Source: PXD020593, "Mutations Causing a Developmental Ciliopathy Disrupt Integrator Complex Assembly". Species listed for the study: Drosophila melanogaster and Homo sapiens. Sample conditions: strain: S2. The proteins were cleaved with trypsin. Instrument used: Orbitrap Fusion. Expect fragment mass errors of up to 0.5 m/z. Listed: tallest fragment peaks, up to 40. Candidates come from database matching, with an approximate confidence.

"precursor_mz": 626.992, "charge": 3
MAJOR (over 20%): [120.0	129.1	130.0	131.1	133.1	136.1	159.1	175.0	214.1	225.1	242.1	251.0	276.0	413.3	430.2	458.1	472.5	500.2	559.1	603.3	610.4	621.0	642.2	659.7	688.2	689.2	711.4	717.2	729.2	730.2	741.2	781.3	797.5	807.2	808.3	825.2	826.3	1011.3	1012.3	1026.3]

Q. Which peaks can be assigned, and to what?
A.
175.0 y1+
159.1 y3++
430.2 y4+
559.1 y5+
688.2 y6+
825.2 y7+
711.4 y13++
458.1 b4+
642.2 b6+
741.2 b7+
413.3 y7++ or y11+++
621.0 parent-H2O+++

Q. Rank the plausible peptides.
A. RADDPSVLSIHEELAAR
Match confidence: 99%